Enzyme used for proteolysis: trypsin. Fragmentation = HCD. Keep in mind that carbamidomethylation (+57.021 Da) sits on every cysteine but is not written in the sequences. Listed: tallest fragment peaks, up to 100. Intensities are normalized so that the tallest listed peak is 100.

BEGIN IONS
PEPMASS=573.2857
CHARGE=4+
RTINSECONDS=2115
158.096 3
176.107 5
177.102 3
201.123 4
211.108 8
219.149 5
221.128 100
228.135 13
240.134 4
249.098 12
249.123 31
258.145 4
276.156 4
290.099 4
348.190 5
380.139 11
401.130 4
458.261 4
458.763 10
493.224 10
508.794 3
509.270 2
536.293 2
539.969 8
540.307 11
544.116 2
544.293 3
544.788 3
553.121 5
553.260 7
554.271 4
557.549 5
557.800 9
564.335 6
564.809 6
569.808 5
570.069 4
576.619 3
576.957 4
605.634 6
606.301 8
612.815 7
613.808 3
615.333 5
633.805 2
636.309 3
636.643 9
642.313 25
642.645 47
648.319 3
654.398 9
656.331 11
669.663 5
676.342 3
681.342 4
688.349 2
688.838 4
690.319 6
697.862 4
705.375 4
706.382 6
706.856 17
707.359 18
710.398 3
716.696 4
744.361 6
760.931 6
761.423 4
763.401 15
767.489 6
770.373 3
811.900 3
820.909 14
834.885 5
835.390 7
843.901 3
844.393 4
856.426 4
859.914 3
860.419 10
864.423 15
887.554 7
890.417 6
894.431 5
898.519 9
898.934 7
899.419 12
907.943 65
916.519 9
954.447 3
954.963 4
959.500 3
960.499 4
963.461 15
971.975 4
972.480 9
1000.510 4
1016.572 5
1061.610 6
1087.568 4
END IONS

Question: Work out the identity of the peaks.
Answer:
221.128 a2
907.943 y15++
249.123 b2
707.359 y11++ M+1
706.856 y11++
864.423 y14++
763.401 y12++
963.461 y16-NH3++
820.909 y13++
228.135 int(VQ)
899.419 y15-NH3++
656.331 y10++
860.419 b8-H2O
972.480 y16++ M+1
211.108 y3-H2O++
553.260 y4
612.815 y9++
898.934 y15-H2O++
744.361 b13++
605.634 y15+++
690.319 y5
348.190 b3
258.145 y2-H2O
971.975 y16++
276.156 y2
576.957 y14+++ M+1
1087.568 y8
290.099 int(SSD)
697.862 y11-H2O++
681.342 y17+++
576.619 y14+++
811.900 y13-H2O++
648.319 y16+++
544.293 y8++
959.500 y7
509.270 y12+++

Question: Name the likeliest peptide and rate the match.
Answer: TFVQSSDLTSHQRIHNYEK (firm)

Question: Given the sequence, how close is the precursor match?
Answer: By calculation the m/z is 573.2857, which means an error of 0.0 ppm.

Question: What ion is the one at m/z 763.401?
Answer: The peak at m/z 763.401 belongs to y12++, i.e. the last 12 residues (LTSHQRIHNYEK), charge 2+.